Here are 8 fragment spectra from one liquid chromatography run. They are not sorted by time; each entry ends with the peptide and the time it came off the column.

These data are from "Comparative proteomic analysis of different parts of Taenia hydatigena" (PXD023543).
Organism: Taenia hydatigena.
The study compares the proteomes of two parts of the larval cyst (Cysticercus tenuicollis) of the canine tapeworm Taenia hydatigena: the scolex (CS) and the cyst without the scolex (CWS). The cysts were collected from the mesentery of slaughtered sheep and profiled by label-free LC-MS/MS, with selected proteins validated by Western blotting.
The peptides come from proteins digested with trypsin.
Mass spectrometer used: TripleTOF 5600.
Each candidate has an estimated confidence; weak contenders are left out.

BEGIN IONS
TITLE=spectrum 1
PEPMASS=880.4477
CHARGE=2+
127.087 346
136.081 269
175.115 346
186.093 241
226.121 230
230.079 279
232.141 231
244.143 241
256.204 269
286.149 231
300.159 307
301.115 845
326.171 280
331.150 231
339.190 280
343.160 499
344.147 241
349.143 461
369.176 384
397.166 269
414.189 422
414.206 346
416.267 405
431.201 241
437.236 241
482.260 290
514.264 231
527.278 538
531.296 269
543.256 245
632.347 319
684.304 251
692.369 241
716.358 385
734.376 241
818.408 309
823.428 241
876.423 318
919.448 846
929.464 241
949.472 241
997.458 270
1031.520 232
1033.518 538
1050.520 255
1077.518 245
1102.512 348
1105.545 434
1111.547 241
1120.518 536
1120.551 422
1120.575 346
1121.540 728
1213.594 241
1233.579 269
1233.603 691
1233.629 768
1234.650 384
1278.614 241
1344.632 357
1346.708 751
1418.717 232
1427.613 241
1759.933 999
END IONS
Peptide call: INDALLSNWTTDIQR, confident, 99%
Assigned peaks:
ion	m/z
y(2)-NH3	286.149
int DAL	300.159
int NDA	301.115
b(3)	343.160
b(4)-NH3	397.166
b(4)	414.206
y(3)	416.267
y(4)-NH3	514.264
b(5)	527.278
y(4)	531.296
y(5)	632.347
y(6)-NH3	716.358
b(8)-H2O	823.428
y(7)	919.448
y(8)	1033.518
y(9)-H2O	1102.512
b(10)-NH3	1111.547
y(9)	1120.551
y(10)	1233.629
b(12)	1344.632
y(11)	1346.708
Retention time: 33.5 min

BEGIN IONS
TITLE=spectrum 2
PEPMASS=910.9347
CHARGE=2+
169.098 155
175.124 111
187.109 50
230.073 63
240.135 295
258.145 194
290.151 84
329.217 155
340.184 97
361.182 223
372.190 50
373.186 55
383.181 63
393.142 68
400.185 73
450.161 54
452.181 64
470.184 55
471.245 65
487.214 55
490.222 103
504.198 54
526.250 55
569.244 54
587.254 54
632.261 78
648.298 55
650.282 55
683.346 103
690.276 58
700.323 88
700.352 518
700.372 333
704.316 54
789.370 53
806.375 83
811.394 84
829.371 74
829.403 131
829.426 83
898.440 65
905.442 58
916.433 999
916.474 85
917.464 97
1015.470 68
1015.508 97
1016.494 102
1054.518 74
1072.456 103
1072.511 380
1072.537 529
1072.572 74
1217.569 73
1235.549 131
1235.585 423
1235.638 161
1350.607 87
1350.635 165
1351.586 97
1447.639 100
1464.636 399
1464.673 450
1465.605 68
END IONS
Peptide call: VSAVNDYGVSEPLEADR, confident, 99%
Assigned peaks:
ion	m/z
b(2)-H2O	169.098
b(2)	187.109
b(3)-H2O	240.135
b(3)	258.145
y(2)	290.151
y(3)	361.182
int SAVN	372.190
int NDY	393.142
int AVND	400.185
int NDYG	450.161
y(4)	490.222
int PLEAD	526.250
y(6)-NH3	683.346
y(6)	700.372
b(8)	806.375
y(7)-H2O	811.394
y(7)	829.403
y(8)-H2O	898.440
b(9)	905.442
y(8)	916.433
y(9)	1015.508
y(10)-H2O	1054.518
y(10)	1072.537
y(11)-H2O	1217.569
y(11)	1235.585
y(12)	1350.607
y(13)-NH3	1447.639
y(13)	1464.673
Retention time: 18.9 min

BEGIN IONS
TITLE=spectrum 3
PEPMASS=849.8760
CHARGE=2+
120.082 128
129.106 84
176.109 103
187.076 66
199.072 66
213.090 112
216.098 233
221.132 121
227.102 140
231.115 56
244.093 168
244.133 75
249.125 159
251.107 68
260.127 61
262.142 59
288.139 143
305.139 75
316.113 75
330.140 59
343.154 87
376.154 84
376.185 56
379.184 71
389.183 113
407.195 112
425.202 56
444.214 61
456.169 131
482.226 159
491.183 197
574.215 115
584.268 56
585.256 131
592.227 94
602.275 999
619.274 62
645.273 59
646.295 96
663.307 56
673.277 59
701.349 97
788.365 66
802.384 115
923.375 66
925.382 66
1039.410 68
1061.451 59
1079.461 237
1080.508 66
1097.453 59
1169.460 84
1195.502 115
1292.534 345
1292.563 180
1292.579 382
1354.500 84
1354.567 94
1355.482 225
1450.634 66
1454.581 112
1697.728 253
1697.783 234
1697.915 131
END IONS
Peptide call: FTGTPDYDTVPENDK, confident, 99%
Assigned peaks:
ion	m/z
imm. F	120.082
a(2)	221.132
b(2)-H2O	231.115
y(2)-H2O	244.133
b(2)	249.125
int TGT	260.127
y(2)	262.142
b(3)-H2O	288.139
int PDY	376.154
y(3)	376.185
b(4)-H2O	389.183
b(4)	407.195
y(5)-H2O	584.268
y(5)-NH3	585.256
int PDYDT	592.227
y(5)	602.275
b(6)	619.274
y(6)	701.349
y(7)	802.384
b(10)-H2O	1079.461
y(10)	1195.502
y(11)	1292.563
y(13)	1450.634
Retention time: 13.6 min

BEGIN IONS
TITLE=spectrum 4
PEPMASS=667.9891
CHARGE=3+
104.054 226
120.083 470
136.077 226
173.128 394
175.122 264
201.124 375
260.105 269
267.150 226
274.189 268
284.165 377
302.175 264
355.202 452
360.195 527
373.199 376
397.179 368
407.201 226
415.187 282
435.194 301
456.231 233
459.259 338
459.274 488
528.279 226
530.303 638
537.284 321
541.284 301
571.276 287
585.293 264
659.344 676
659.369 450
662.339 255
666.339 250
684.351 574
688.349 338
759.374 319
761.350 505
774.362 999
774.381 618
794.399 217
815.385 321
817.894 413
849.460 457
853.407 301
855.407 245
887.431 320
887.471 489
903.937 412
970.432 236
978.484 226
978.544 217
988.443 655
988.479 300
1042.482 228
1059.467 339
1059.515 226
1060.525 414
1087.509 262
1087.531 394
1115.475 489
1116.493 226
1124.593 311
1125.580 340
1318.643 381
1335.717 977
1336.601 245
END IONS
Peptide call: LEGDIGVMQGDLDEAVNAR, confident, 99%
Assigned peaks:
ion	m/z
imm. M	104.054
y(1)	175.122
y(3)	360.195
b(4)-H2O	397.179
b(4)	415.187
y(4)	459.274
b(5)	528.279
y(5)	530.303
b(6)	585.293
y(6)	659.344
b(7)-H2O	666.339
b(7)	684.351
y(7)	774.381
y(15)++	794.399
b(8)	815.385
y(8)	887.471
y(10)-NH3	1042.482
y(10)	1059.515
Retention time: 30.9 min

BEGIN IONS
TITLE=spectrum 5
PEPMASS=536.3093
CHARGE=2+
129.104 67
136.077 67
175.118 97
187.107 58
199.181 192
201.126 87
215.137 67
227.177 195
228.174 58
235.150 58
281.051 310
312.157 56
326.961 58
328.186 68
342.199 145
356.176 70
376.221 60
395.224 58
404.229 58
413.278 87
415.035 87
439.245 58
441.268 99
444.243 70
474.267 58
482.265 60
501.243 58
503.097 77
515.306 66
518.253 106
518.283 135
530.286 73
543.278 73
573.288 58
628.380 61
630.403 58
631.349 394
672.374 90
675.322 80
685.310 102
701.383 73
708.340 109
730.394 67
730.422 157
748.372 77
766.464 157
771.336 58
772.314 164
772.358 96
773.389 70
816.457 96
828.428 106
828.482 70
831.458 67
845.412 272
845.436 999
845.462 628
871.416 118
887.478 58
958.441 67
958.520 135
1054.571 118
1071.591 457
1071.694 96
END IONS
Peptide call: LIDVINTQR, confident, 99%
Assigned peaks:
ion	m/z
y(1)	175.118
a(2)	199.181
b(2)	227.177
int IDV	328.186
b(3)	342.199
y(3)	404.229
b(4)	441.268
y(4)-NH3	501.243
y(5)	631.349
y(6)	730.422
y(7)-NH3	828.428
y(7)	845.436
y(8)	958.520
Retention time: 16.8 min

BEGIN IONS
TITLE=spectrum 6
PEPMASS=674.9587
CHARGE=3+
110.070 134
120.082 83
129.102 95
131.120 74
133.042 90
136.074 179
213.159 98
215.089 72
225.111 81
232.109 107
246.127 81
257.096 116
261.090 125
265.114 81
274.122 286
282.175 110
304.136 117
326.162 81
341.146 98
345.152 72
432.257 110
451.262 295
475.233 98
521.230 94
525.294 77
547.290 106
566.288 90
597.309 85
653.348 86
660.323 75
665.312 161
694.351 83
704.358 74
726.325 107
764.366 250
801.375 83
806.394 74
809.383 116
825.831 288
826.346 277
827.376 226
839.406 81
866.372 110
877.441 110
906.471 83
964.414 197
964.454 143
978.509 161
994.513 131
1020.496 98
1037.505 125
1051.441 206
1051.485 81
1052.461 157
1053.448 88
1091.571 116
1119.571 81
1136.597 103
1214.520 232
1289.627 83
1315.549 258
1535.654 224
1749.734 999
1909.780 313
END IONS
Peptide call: IC(+57.02)VDGYTYSHTC(+57.02)DLYR, confident, 99%
Assigned peaks:
ion	m/z
imm. H	110.070
imm. C(cam)	133.042
imm. Y	136.074
a(2)	246.127
int YT	265.114
b(2)	274.122
y(3)	451.262
y(4)	566.288
y(5)	726.325
y(13)++	825.831
y(6)	827.376
y(14)-H2O++	866.372
y(7)	964.414
y(8)	1051.441
y(9)	1214.520
y(10)	1315.549
y(12)	1535.654
y(14)	1749.734
y(15)	1909.780
Retention time: 19.6 min

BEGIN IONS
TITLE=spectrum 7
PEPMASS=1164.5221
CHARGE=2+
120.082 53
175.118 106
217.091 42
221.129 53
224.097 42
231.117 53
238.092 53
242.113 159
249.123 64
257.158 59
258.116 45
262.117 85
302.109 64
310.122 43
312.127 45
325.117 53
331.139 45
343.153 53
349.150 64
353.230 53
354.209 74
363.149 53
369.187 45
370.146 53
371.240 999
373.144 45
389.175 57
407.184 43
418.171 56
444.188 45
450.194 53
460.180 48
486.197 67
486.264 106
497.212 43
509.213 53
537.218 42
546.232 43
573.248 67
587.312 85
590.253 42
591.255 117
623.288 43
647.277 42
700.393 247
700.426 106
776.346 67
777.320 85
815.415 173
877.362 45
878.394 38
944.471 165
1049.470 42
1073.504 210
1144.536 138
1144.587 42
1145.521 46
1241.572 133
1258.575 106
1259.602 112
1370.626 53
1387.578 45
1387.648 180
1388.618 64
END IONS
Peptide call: ASTFNSWFENAEEDLTDPVR, confident, 99%
Assigned peaks:
ion	m/z
imm. F	120.082
y(1)	175.118
int TF-CO	221.129
b(3)-H2O	242.113
int TF	249.123
y(2)-NH3	257.158
int FN	262.117
int FNS-H2O	331.139
int FNS	349.150
y(3)-H2O	353.230
y(3)-NH3	354.209
y(3)	371.240
b(4)-H2O	389.175
b(4)	407.184
int STFN	450.194
y(4)	486.264
y(5)	587.312
b(6)-H2O	590.253
y(6)	700.393
b(7)-H2O	776.346
b(7)-NH3	777.320
y(7)	815.415
y(8)	944.471
y(9)	1073.504
y(10)	1144.536
y(11)-NH3	1241.572
y(11)	1258.575
y(12)-NH3	1370.626
y(12)	1387.648
Retention time: 44.0 min

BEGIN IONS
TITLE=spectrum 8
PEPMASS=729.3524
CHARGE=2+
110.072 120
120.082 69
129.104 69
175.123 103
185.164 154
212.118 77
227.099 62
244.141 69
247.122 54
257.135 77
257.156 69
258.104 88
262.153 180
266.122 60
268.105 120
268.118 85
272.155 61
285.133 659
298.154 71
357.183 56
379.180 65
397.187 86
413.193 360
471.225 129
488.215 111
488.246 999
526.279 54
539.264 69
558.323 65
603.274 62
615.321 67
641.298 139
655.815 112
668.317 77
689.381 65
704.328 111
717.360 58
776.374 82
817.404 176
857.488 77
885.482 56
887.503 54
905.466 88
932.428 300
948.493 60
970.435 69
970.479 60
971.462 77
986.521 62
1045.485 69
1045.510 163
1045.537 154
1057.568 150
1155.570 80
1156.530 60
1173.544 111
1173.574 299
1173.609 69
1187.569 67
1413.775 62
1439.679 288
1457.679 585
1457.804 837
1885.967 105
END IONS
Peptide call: FHQLDITDPESR, confident, 99%
Assigned peaks:
ion	m/z
imm. H	110.072
imm. F	120.082
y(2)-H2O	244.141
a(2)	257.135
y(2)	262.153
b(2)	285.133
b(3)	413.193
y(4)-NH3	471.225
y(4)	488.246
b(4)	526.279
y(5)	603.274
b(5)	641.298
y(11)++	655.815
y(6)	704.328
y(7)	817.404
y(8)	932.428
b(8)	970.479
y(9)	1045.510
y(10)-H2O	1155.570
y(10)-NH3	1156.530
y(10)	1173.574
Retention time: 15.7 min